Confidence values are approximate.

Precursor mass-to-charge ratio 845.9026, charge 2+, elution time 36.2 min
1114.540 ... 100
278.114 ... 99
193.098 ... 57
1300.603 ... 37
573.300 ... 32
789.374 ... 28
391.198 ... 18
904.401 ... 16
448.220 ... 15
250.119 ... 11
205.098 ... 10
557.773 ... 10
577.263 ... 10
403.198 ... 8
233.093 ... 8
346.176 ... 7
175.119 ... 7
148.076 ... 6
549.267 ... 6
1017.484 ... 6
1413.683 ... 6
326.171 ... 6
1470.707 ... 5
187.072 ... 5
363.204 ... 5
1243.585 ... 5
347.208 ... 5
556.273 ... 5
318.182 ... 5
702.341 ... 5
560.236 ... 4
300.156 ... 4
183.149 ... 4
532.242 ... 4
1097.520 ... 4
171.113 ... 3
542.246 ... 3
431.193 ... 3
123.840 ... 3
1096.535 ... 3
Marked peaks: 171.113 GI internal, 175.119 y1, 187.072 GE internal, 193.098 a1, 250.119 a2, 278.114 b2, 300.156 IGE internal, 326.171 PLD internal, 347.208 y3, 363.204 a3, 391.198 b3, 448.220 b4, 542.246 PLDSE internal, 549.267 a5, 556.273 y5-NH3, 557.773 y10++, 573.300 y5, 577.263 b5, 702.341 y6, 789.374 y7, 904.401 y8, 1017.484 y9, 1096.535 y10-H2O, 1097.520 y10-NH3, 1114.540 y10, 1243.585 y11, 1300.603 y12, 1413.683 y13, 1470.707 y14
Peptide call: [Carbamidomethyl]-YGIGEPLDSEPETAR
Chance of being right: 0.80

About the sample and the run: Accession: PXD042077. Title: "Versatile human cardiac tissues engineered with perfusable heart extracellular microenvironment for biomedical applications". The sample originates from Sus scrofa domesticus. The digestion used trypsin. Which instrument and fragmentation? Q Exactive HF and HCD.